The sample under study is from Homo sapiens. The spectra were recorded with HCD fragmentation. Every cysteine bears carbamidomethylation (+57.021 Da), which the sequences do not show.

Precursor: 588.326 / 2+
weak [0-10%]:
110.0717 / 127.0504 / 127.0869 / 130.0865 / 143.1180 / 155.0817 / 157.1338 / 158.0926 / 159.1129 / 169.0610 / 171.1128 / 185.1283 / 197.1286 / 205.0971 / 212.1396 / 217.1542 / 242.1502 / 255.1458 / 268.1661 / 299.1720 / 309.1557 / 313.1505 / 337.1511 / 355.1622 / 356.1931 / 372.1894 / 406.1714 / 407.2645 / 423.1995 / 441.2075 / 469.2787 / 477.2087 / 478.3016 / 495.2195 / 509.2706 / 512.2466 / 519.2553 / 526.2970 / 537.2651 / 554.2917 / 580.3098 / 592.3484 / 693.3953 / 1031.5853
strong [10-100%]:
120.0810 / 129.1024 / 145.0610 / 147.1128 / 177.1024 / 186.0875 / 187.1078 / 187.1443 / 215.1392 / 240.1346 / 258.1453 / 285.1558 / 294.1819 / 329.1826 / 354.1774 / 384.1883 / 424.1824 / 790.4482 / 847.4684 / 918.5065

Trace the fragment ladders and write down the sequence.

For the precursor at m/z 588.326 in charge state 2+, the neutral mass is 1174.637 Da.

y series, read from the C-terminus, beginning at water plus a proton (19.018):
y1 147.1128: +128.0950 = K
y2 294.1819: +147.0691 = F
y3 407.2645: +113.0826 = L/I
y4 478.3016: +71.0371 = A
y5 592.3484: +114.0468 = N
y6 693.3953: +101.0469 = T
y7 790.4482: +97.0529 = P
y8 847.4684: +57.0202 = G
y9 918.5065: +71.0381 = A
y10 1031.5853: +113.0788 = L/I
Delta mass, final y ion to intact peptide (MH+): 144.06 = a gap that could be G + S

Starting from a proton (1.007), the b series reads from the N-terminus:
b(n) 145.0610: +144.0537 = a gap that could be G + S
b(n) 258.1453: +113.0843 = L/I
b(n) 329.1826: +71.0373 = A

So far the sequence reads (144.0537 Da)LAGPTNALFK, with masses in place of the unread parts. Leu and Ile weigh the same, so both are written L.

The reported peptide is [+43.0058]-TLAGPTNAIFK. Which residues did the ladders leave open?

144.0537 Da is [+43.0058]-T, whose residues add up to 144.053.
Whole peptide: calculated 1174.635 Da, measured 1174.637.

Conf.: 99%
What each peak is:
mz,ion
147.1128,y1
294.1819,y2
407.2645,y3
478.3016,y4
592.3484,y5
693.3953,y6
790.4482,y7
847.4684,y8
918.5065,y9
1031.5853,y10
145.0610,b1
258.1453,b2
329.1826,b3
129.1024,y1-H2O
130.0865,y1-NH3
240.1346,b2-H2O
127.0869,internal-GP-CO
155.0817,internal-GP
157.1338,internal-LA-CO
158.0926,internal-NA-CO
185.1283,internal-LA
186.0875,internal-NA
242.1502,internal-LAG
299.1720,internal-NAI
313.1505,internal-PTN
384.1883,internal-PTNA
120.0810,immonium F